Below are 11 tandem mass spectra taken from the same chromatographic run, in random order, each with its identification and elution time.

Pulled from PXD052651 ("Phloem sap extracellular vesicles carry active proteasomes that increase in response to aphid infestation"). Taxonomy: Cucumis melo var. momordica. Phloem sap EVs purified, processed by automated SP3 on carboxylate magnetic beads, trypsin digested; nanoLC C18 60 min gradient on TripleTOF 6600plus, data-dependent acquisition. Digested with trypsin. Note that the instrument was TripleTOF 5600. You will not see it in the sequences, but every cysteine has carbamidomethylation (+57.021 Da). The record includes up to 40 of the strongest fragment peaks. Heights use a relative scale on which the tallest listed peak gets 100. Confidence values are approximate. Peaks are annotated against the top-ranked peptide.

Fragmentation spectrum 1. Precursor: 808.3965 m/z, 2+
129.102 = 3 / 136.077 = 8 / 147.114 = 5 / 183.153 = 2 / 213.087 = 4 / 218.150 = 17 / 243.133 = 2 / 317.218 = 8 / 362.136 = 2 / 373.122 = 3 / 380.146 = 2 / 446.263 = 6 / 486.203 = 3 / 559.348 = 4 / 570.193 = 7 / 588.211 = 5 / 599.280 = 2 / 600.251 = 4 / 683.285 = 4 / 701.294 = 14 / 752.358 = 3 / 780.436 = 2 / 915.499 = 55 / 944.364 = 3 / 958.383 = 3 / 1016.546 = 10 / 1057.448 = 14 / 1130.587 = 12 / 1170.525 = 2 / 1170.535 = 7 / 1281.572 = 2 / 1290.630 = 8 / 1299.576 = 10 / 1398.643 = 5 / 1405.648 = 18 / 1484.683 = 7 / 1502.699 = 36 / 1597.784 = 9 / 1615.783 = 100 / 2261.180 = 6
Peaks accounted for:
m/z 147.11: y1
m/z 218.15: y2
m/z 317.22: y3
m/z 446.26: y4
m/z 559.35: y5
m/z 915.50: y8
m/z 1016.55: y9
m/z 1130.59: y10
m/z 1290.63: y11
m/z 1405.65: y12
m/z 1502.70: y13
m/z 486.20: b4
m/z 600.25: b5
m/z 701.29: b6
m/z 958.38: b8
m/z 1057.45: b9
m/z 1170.53: b10
m/z 1299.58: b11
m/z 1398.64: b12
m/z 129.10: y1-H2O
m/z 1484.68: y13-H2O
m/z 683.29: b6-H2O
m/z 1281.57: b11-H2O
m/z 183.15: a2
m/z 1615.78: parent
m/z 213.09: int. PD
m/z 243.13: int. IE
m/z 373.12: int. PDC
m/z 588.21: int. PDCNT
Peptide call: IPDCNTPCVIEVAK
Probability: 99%
Lower-ranked matches: none
Recorded at 27.9 min

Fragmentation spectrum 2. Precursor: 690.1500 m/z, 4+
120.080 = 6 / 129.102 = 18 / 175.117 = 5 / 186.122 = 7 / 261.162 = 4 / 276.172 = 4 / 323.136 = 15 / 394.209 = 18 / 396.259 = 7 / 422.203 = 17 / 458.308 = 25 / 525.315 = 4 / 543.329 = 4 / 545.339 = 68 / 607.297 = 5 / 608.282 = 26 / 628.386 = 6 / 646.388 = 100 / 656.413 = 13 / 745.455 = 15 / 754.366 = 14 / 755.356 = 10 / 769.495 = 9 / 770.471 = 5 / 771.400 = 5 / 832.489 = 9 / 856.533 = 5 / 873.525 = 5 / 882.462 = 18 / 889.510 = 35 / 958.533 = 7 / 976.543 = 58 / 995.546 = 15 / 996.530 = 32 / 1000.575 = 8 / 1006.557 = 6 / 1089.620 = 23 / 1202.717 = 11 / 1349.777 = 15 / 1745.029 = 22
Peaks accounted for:
m/z 175.12: y1
m/z 458.31: y4
m/z 545.34: y5
m/z 646.39: y6
m/z 745.46: y7
m/z 832.49: y8
m/z 889.51: y9
m/z 976.54: y10
m/z 1089.62: y11
m/z 1202.72: y12
m/z 1349.78: y13
m/z 1745.03: y17
m/z 958.53: y10-H2O
m/z 323.14: b3-NH3
m/z 422.20: b4-NH3
m/z 607.30: b5-H2O
m/z 608.28: b5-NH3
m/z 754.37: b6-H2O
m/z 755.36: b6-NH3
m/z 882.46: b7-H2O
m/z 995.55: b8-H2O
m/z 996.53: b8-NH3
m/z 186.12: int. GK
m/z 276.17: int. FK
m/z 396.26: int. PLGK
m/z 543.33: int. PLGKF
m/z 656.41: int. PLGKFI
m/z 120.08: imm F
Peptide call: QPNVWFKIPLGKFIISGSVTSGILR
Probability: 99%
Lower-ranked matches: none
Recorded at 45.3 min

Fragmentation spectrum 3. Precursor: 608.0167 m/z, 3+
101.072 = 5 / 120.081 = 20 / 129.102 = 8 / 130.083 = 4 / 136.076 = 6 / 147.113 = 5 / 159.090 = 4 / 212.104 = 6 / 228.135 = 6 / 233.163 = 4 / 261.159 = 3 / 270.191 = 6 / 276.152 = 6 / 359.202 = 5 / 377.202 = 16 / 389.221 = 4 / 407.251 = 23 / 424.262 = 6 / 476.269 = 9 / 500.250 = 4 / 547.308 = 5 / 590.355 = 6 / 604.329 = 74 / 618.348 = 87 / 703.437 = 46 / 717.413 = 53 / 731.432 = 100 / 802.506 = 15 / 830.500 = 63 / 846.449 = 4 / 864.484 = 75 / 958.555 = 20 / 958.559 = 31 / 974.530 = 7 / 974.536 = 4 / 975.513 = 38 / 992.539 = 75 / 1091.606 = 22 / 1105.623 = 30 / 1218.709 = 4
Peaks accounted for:
m/z 147.11: y1
m/z 276.15: y2
m/z 377.20: y3
m/z 476.27: y4
m/z 547.31: y5
m/z 604.33: y6
m/z 717.41: y7
m/z 864.48: y8
m/z 992.54: y9
m/z 1091.61: y10
m/z 270.19: b2
m/z 407.25: b3
m/z 618.35: b5
m/z 731.43: b6
m/z 830.50: b7
m/z 958.56: b8
m/z 1105.62: b9
m/z 1218.71: b10
m/z 129.10: y1-H2O
m/z 974.53: y9-H2O
m/z 975.51: y9-NH3
m/z 590.36: a5
m/z 703.44: a6
m/z 802.51: a7
m/z 212.10: int. PN
m/z 228.14: int. NI
m/z 233.16: int. FL-CO
m/z 261.16: int. FL
m/z 389.22: int. QFL
m/z 101.07: imm Q
m/z 120.08: imm F
Peptide call: LRHPNIVQFLGAVTEK
Probability: 99%
Lower-ranked matches: none
Recorded at 34.1 min

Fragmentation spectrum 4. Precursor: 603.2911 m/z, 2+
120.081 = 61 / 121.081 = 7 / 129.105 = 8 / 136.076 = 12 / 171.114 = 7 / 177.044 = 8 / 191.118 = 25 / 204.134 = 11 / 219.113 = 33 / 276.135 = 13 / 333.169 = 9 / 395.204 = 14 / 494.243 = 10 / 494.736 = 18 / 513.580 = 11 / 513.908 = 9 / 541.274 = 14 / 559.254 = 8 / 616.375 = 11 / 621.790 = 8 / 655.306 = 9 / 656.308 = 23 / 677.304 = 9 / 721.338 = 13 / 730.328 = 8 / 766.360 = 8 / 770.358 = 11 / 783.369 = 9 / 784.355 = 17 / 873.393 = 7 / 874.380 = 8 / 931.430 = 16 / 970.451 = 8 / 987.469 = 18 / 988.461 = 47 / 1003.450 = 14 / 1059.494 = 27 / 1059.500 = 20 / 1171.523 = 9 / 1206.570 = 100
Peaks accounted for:
m/z 204.13: y2
m/z 541.27: y5
m/z 655.31: y6
m/z 783.37: y7
m/z 987.47: y9
m/z 494.24: y9++
m/z 219.11: b2
m/z 276.14: b3
m/z 873.39: b8
m/z 766.36: y7-NH3
m/z 970.45: y9-NH3
m/z 784.36: b7-H2O
m/z 191.12: a2
m/z 120.08: imm F
Peptide call: FAGFQNHAEGK
Probability: 99%
Lower-ranked matches: none
Recorded at 19.2 min

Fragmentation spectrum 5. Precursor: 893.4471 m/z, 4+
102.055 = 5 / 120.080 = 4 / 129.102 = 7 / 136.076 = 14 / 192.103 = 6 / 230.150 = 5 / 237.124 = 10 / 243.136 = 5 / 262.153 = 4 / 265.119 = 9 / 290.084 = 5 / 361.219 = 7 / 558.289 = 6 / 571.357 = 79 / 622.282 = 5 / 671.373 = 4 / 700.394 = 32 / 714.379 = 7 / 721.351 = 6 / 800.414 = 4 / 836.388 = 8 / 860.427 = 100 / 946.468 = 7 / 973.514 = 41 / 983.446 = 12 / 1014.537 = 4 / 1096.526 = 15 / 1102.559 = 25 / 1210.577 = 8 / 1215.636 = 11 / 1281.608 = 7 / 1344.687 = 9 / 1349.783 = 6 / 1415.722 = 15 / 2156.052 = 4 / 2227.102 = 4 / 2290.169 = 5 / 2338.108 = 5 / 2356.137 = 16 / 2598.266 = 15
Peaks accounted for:
m/z 262.15: y2
m/z 361.22: y3
m/z 571.36: y5
m/z 700.39: y6
m/z 860.43: y7
m/z 973.51: y8
m/z 1102.56: y9
m/z 1215.64: y10
m/z 1344.69: y11
m/z 1415.72: y12
m/z 2290.17: y20
m/z 265.12: b2
m/z 622.28: b6
m/z 721.35: b7
m/z 836.39: b8
m/z 983.45: b9
m/z 1096.53: b10
m/z 1210.58: b11
m/z 1281.61: b12
m/z 2156.05: b20
m/z 2227.10: b21
m/z 2356.14: b22
m/z 2598.27: b24
m/z 2338.11: b22-H2O
m/z 237.12: a2
m/z 230.15: int. TK
m/z 243.14: int. EL
m/z 102.06: imm E
m/z 120.08: imm F
m/z 136.08: imm Y
Peptide call: YTGDGKVDFLNASSETITKQAELEICEPIVSR
Probability: 99%
Lower-ranked matches: none
Recorded at 36.7 min

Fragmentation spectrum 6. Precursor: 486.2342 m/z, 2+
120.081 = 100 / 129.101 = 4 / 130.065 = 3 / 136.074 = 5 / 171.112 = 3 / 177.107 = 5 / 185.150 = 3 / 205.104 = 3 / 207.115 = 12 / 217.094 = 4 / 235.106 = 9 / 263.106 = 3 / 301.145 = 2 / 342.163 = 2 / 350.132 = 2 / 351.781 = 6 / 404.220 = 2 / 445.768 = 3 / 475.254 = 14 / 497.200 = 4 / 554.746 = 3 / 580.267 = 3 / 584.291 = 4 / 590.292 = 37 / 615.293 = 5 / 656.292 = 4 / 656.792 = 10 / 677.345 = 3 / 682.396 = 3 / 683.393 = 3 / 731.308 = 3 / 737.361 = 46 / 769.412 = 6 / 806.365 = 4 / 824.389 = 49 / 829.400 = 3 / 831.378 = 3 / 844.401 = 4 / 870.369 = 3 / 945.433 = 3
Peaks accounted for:
m/z 404.22: y3
m/z 475.25: y4
m/z 590.29: y5
m/z 737.36: y6
m/z 824.39: y7
m/z 235.11: b2
m/z 497.20: b4
m/z 806.37: y7-H2O
m/z 217.09: b2-H2O
m/z 207.12: a2
m/z 350.13: int. SFD
m/z 120.08: imm F
Peptide call: FSFDAQTR
Probability: 99%
Lower-ranked matches: none
Recorded at 24.0 min

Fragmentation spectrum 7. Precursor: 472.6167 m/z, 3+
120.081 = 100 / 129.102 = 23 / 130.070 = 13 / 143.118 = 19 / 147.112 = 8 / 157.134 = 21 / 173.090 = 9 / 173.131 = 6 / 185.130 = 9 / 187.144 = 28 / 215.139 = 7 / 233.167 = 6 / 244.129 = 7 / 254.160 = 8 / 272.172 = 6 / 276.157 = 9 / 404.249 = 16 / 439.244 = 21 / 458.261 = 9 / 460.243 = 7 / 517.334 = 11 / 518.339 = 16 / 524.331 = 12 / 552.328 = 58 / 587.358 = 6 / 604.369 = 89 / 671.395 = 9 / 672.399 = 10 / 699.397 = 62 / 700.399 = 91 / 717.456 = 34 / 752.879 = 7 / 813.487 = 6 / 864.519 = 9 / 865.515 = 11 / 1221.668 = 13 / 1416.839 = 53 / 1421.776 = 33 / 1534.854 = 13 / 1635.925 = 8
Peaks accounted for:
m/z 147.11: y1
m/z 276.16: y2
m/z 404.25: y3
m/z 517.33: y4
m/z 604.37: y5
m/z 717.46: y6
m/z 864.52: y7
m/z 254.16: b2
m/z 439.24: b4
m/z 552.33: b5
m/z 699.40: b6
m/z 129.10: y1-H2O
m/z 130.07: y2-NH3++
m/z 524.33: a5
m/z 458.26: int. SLKE
m/z 120.08: imm F
Peptide call: RPQGLFISLKEK
Probability: 99%
Lower-ranked matches: none
Recorded at 26.2 min

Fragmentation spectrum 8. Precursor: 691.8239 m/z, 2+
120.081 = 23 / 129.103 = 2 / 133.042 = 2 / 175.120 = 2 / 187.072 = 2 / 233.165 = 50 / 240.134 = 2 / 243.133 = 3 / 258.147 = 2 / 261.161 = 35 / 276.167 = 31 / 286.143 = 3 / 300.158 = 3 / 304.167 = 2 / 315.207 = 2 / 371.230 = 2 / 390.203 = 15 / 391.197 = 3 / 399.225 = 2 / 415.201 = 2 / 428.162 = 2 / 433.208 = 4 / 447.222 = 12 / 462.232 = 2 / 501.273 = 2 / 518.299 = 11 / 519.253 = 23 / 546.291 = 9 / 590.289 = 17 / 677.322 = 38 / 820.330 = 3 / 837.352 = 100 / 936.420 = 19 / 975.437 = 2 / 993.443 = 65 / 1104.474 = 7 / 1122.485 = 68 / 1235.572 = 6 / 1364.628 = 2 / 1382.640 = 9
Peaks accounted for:
m/z 175.12: y1
m/z 276.17: y2
m/z 391.20: y3
m/z 462.23: y4
m/z 519.25: y5
m/z 590.29: y6
m/z 677.32: y7
m/z 837.35: y8
m/z 936.42: y9
m/z 993.44: y10
m/z 1122.49: y11
m/z 1235.57: y12
m/z 261.16: b2
m/z 390.20: b3
m/z 447.22: b4
m/z 546.29: b5
m/z 820.33: y8-NH3
m/z 975.44: y10-H2O
m/z 1104.47: y11-H2O
m/z 233.17: a2
m/z 518.30: a5
m/z 1382.64: parent
m/z 187.07: int. EG
m/z 243.13: int. LE
m/z 300.16: int. LEG
m/z 399.23: int. LEGV
m/z 120.08: imm F
m/z 133.04: imm C(cam)
Peptide call: FLEGVCSAGADTR
Probability: 99%
Lower-ranked matches: none
Recorded at 24.1 min

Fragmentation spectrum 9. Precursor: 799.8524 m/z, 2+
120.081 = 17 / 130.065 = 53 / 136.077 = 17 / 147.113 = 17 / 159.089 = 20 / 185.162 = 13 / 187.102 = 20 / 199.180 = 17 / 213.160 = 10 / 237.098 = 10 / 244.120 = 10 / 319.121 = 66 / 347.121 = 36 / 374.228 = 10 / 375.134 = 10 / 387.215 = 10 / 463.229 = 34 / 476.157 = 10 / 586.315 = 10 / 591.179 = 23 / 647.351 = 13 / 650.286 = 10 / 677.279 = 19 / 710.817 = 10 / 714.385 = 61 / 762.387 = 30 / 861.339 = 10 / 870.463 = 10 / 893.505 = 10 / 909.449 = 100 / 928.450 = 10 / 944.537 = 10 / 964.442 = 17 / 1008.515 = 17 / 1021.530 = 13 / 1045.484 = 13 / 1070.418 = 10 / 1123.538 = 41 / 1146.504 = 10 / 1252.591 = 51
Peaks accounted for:
m/z 147.11: y1
m/z 463.23: y4
m/z 647.35: y6
m/z 762.39: y7
m/z 909.45: y8
m/z 1008.52: y9
m/z 1123.54: y10
m/z 1252.59: y11
m/z 347.12: b2
m/z 476.16: b3
m/z 591.18: b4
m/z 319.12: a2
m/z 120.08: imm F
m/z 159.09: imm W
Peptide call: CWEDVFDAIMNAK
Probability: 99%
Lower-ranked matches: none
Recorded at 45.4 min

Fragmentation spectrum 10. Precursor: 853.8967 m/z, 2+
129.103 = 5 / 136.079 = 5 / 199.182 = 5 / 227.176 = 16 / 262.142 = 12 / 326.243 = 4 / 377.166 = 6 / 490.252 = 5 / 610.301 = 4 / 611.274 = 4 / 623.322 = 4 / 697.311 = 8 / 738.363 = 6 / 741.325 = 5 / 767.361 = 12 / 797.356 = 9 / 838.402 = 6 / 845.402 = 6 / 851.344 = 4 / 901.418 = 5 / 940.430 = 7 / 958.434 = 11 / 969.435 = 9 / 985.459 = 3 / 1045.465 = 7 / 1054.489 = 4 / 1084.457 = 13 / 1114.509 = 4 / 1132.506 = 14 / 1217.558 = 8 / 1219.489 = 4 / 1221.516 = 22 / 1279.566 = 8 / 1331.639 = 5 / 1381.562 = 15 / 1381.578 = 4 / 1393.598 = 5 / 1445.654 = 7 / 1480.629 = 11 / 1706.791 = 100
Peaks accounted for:
m/z 262.14: y2
m/z 377.17: y3
m/z 490.25: y4
m/z 767.36: y7
m/z 838.40: y8
m/z 969.44: y9
m/z 1084.46: y10
m/z 1221.52: y11
m/z 611.27: y11++
m/z 1381.56: y12
m/z 1480.63: y13
m/z 797.36: y14++
m/z 227.18: b2
m/z 326.24: b3
m/z 623.32: b5
m/z 738.36: b6
m/z 940.43: b8
m/z 1054.49: b10
m/z 1217.56: b11
m/z 1445.65: b13
m/z 129.10: y1-H2O
m/z 199.18: a2
m/z 1706.79: parent
Peptide call: ILVCHDMAGGYIDDK
Probability: 99%
Lower-ranked matches: none
Recorded at 25.6 min

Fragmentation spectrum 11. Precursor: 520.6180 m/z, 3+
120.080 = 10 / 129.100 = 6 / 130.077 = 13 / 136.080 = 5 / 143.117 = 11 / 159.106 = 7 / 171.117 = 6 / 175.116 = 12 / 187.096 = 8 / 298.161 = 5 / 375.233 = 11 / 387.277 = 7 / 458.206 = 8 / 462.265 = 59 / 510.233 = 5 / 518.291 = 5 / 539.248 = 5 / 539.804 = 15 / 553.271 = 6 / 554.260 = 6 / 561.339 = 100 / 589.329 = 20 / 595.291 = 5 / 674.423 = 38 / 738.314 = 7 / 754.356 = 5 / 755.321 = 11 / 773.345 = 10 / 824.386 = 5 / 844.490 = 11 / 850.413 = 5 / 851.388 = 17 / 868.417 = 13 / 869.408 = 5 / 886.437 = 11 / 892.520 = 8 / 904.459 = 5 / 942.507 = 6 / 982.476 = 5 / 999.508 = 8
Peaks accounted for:
m/z 175.12: y1
m/z 375.23: y3
m/z 462.27: y4
m/z 561.34: y5
m/z 674.42: y6
m/z 458.21: b4
m/z 773.35: b7
m/z 886.44: b8
m/z 999.51: b9
m/z 553.27: b5-H2O
m/z 554.26: b5-NH3
m/z 755.32: b7-H2O
m/z 868.42: b8-H2O
m/z 869.41: b8-NH3
m/z 982.48: b9-NH3
Peptide call: NNQTIDSLLVSISR
Probability: 99%
Lower-ranked matches: none
Recorded at 38.6 min